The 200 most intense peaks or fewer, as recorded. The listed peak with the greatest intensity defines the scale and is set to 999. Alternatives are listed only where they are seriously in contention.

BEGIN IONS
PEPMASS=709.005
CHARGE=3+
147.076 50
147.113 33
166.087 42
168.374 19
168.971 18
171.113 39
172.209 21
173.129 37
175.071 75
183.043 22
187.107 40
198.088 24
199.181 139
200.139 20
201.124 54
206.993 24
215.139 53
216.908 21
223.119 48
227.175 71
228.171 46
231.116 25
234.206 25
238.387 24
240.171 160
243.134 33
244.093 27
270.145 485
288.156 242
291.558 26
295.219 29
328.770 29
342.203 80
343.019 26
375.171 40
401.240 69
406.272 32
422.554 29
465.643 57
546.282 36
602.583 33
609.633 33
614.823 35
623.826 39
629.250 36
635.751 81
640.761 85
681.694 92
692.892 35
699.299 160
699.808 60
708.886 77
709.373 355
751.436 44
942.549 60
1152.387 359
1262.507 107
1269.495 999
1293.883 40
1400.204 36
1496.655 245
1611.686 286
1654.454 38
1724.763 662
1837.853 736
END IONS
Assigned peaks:
| m/z | ion |
|---|---|
| 147.113 | y1 |
| 1269.495 | y10 |
| 699.299 | y11^2+ |
| 1496.655 | y12 |
| 1611.686 | y13 |
| 1724.763 | y14 |
| 1837.853 | y15 |
| 175.071 | b2 |
| 288.156 | b3 |
| 401.240 | b4 |
| 270.145 | b3-H2O |
| 147.076 | a2 |
| 173.129 | int(SI-CO) |
| 199.181 | int(IL-CO) |
| 201.124 | int(SI) |
| 227.175 | int(IL) |
| 228.171 | int(VK) |
| 342.203 | int(LLD) |
Peptide call: SSILLDVKP[+15.9949]WDDETDM[+15.9949]TK (speculative); else SSILLDVKPW[+15.9949]DDETDM[+15.9949]TK (speculative)
Observed mass: 2123.993 Da

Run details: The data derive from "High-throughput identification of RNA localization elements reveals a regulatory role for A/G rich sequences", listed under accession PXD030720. Species: Mus musculus. Sample conditions: material: RNA pull-down eluate from differentiated neuronal cell lysate; extract: desthiobiotinylated RNA affinity purification. The enzyme used for digestion was trypsin. Spectra were acquired on Q Exactive HF. Note that fragments of known charge are reported as if singly charged.